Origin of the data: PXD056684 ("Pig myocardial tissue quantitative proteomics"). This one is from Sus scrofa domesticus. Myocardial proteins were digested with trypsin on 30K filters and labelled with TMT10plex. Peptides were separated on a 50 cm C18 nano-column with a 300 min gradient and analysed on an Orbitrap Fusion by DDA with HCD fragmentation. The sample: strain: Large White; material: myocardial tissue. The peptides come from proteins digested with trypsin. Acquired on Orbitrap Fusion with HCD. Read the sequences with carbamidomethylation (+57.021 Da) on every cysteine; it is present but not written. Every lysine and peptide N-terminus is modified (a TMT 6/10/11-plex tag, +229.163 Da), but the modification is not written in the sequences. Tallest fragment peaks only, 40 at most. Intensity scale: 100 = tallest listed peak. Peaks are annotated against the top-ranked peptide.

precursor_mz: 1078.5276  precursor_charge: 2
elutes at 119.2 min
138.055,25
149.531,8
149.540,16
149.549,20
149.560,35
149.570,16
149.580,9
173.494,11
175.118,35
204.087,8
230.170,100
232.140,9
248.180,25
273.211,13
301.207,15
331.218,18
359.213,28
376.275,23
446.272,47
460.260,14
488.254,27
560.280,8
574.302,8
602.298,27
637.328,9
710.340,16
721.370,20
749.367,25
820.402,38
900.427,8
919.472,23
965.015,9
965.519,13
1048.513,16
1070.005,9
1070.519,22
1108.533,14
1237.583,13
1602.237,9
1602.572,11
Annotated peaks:
| m/z | ion |
|---|---|
| 175.118 | y1 |
| 232.140 | y2 |
| 446.272 | y4 |
| 1108.533 | y10 |
| 1237.583 | y11 |
| 359.213 | b1 |
| 488.254 | b2 |
| 602.298 | b3 |
| 749.367 | b4 |
| 820.402 | b5 |
| 919.472 | b6 |
| 1048.513 | b7 |
| 331.218 | a1 |
| 460.260 | a2 |
| 574.302 | a3 |
| 721.370 | a4 |
| 1070.005 | prec-NH3++ |
| 230.170 | cleaved tag |
ID: EENFAVEAANYQDTIGR
ID confidence: very high
Also possible: none found
Modified residues: only the fixed ones; Monoisotopic mass: 2155.0385 Da; Precursor mass error: +1.0 ppm; Matched intensity: 59%; Observed mass: 2155.041 Da